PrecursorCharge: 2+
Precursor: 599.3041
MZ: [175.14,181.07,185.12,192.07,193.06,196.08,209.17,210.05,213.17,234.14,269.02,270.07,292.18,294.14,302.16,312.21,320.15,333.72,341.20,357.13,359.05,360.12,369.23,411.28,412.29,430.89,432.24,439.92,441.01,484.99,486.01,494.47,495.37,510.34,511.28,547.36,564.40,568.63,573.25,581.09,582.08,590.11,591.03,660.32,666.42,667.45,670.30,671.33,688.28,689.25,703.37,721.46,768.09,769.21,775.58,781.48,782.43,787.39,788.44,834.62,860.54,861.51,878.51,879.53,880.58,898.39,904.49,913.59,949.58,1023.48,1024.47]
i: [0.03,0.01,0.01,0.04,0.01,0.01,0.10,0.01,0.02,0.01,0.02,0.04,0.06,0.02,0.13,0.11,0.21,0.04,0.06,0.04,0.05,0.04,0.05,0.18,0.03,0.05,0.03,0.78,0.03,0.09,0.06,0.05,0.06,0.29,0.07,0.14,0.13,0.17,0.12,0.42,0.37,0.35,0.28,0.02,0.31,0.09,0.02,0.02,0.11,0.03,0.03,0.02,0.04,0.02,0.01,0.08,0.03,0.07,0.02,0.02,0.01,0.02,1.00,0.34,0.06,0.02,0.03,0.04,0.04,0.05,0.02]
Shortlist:
1) (+27.99)-YQPDGVVVHR 80%
2) none of these 20%
Measured neutral mass: 1196.594 Da
Annotated peaks:
175.14	y1
192.07	b1
292.18	a2
294.14	y2-18
302.16	b2-18
312.21	y2
320.15	b2
333.72	y6^2
411.28	y3
412.29	y3+i
439.92	y8^2
510.34	y4
511.28	y4+i
590.11	precursor-18^2
666.42	y6
667.45	y6+i
688.28	b6
689.25	b6+i
781.48	y7
782.43	y7+i
787.39	b7
788.44	b7+i
878.51	y8
879.53	y8+i
1023.48	b9
1024.47	b9+i

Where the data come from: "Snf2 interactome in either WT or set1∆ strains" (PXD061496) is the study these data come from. The sample was obtained from Saccharomyces cerevisiae. Experimental condition: material: Snf2-GFP affinity purification; extract: GFP nanobody pull-down, in-gel trypsin digest. Cleavage enzyme: trypsin. The instrument was Orbitrap Fusion. Fragment masses are of low resolution, good to about 0.5 m/z.